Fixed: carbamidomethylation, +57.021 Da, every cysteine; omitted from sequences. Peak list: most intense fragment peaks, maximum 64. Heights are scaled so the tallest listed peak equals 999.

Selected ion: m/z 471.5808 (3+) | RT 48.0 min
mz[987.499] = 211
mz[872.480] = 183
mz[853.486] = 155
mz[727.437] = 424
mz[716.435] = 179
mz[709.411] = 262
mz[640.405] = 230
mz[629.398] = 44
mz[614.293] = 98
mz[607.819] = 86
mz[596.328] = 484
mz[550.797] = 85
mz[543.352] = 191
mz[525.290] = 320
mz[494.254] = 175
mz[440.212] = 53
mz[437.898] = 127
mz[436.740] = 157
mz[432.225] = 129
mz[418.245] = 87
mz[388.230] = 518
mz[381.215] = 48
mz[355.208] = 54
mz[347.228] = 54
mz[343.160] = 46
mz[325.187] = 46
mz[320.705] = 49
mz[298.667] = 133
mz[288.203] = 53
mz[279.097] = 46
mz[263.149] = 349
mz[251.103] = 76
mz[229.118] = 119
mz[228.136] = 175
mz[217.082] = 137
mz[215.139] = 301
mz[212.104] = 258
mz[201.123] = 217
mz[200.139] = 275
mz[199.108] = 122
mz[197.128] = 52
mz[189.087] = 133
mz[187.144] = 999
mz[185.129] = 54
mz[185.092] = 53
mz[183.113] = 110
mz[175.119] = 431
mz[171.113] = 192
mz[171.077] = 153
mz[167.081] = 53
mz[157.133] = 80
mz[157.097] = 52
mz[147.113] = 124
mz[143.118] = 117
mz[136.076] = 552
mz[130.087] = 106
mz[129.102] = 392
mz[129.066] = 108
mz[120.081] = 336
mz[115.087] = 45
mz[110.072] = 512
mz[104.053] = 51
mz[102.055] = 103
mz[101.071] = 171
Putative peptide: TPNLDYLAHGGVR (prob. 99%)
Formula: C62H97N19O19
Precursor mass error: -0.2 ppm
Explained intensity: 58%
Cleavages seen: 10 of 12
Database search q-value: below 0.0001
From protein: Sulfatase N-terminal domain-containing protein (DPMN_082370, A0A9D3Y7I1)
Protein's organism: Dreissena polymorpha
Precursor neutral mass: 1411.721 Da
Stretches of unproven order: G10-V12
Interpreted peaks:
imm. H 110.072
int GV-CO 129.102
imm. Y 136.076
int GV 157.097
int LA-CO 157.133
a2 171.113
y1 175.119
int LA 185.129
b2 199.108
int NL-CO 200.139
int LD-CO 201.123
int PN 212.104
int NL 228.136
int LD 229.118
int DY-CO 251.103
y5 2+ 263.149
int DY 279.097
y6 2+ 298.667
int PNL 325.187
int NLD 343.160
y7 2+ 355.208
y4 388.230
y8 2+ 436.740
y12 3+ 437.898
int PNLD 440.212
y9 2+ 494.254
y5 525.290
y10 2+ 550.797
y6 596.328
y11 2+ 607.819
y7 709.411
y8 872.480
y9 987.499

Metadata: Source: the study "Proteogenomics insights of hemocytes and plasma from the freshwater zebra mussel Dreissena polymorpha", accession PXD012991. The sample was obtained from Dreissena polymorpha. Protein digestion was performed with trypsin. The spectra were recorded on Q Exactive.